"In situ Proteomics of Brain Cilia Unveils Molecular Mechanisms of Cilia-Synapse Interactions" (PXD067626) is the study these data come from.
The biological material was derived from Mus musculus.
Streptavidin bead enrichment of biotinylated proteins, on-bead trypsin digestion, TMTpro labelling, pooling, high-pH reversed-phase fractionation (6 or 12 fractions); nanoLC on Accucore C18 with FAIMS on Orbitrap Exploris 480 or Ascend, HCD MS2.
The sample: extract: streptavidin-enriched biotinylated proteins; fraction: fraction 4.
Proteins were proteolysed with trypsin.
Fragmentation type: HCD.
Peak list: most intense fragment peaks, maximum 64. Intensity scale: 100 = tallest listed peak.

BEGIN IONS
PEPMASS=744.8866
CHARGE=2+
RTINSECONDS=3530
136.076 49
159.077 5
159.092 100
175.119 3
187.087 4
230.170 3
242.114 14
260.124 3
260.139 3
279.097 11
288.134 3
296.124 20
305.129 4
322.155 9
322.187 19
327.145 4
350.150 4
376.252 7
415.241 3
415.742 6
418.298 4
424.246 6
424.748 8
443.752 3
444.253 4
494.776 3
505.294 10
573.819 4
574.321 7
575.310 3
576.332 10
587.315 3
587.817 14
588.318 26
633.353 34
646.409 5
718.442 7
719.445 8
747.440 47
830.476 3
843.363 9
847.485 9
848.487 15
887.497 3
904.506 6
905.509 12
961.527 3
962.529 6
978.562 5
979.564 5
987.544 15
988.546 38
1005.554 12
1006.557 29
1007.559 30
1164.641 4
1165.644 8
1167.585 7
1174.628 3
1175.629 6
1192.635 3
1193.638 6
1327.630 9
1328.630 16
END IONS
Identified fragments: 136.076 -> immonium Y, 175.119 -> y1, 322.187 -> y2, 418.298 -> b1, 646.409 -> b3, 843.363 -> y6, 905.509 -> b5-H2O, 1167.585 -> b7
Best match: (tmtpro)-IIDYNEDFR 0.90
Elemental formula: C61[13C]7H102N14[15N]2O21; Calculated mass: 1487.7581 Da; Precursor error: +0.4 ppm; Explained intensity: 14%; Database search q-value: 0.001; Protein: Cytoplasmic dynein 2 heavy chain 1 (Dync2h1, Q45VK7); Organism: Mus musculus; Observed mass: 1487.759 Da